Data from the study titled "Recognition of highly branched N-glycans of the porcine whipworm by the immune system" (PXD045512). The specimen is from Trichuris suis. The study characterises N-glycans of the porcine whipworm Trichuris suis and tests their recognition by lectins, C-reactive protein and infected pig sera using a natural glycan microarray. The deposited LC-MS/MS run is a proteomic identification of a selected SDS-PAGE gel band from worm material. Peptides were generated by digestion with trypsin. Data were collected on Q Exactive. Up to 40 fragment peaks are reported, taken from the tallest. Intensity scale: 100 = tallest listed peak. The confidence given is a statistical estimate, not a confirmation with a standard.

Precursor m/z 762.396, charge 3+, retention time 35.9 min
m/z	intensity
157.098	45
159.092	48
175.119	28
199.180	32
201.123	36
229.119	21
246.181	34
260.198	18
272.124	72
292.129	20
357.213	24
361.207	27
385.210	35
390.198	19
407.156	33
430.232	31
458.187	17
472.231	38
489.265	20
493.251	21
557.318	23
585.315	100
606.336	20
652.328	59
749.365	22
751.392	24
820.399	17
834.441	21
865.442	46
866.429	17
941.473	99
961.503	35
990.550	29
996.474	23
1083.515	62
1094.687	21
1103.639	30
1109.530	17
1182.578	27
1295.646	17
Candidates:
- GVDIILNHQLVSMNVYQDVK	highly likely, 90%
Calculated mass: 2284.1886 Da
Intensity explained: 56%
Bond coverage: 13 of 19
Neutral mass: 2284.166 Da
Order not shown by the fragments: G1-V2, I5-Q9, V19-K20
Interpreted peaks:
157.098	45	b2
159.092	48	none
175.119	28	none
199.180	32	none
201.123	36	int DI-CO
229.119	21	int DI
246.181	34	y2
260.198	18	none
272.124	72	b3
292.129	20	int YQ
357.213	24	a4
361.207	27	y3
385.210	35	b4
390.198	19	none
407.156	33	int YQD
430.232	31	none
458.187	17	none
472.231	38	y4-NH3
489.265	20	y4
493.251	21	int LNHQ
557.318	23	none
585.315	100	none
606.336	20	none
652.328	59	y5
749.365	22	none
751.392	24	y6
820.399	17	none
834.441	21	none
865.442	46	y7
866.429	17	none
941.473	99	none
961.503	35	none
990.550	29	b9
996.474	23	y8
1083.515	62	y9
1094.687	21	none
1103.639	30	b10
1109.530	17	none
1182.578	27	y10
1295.646	17	y11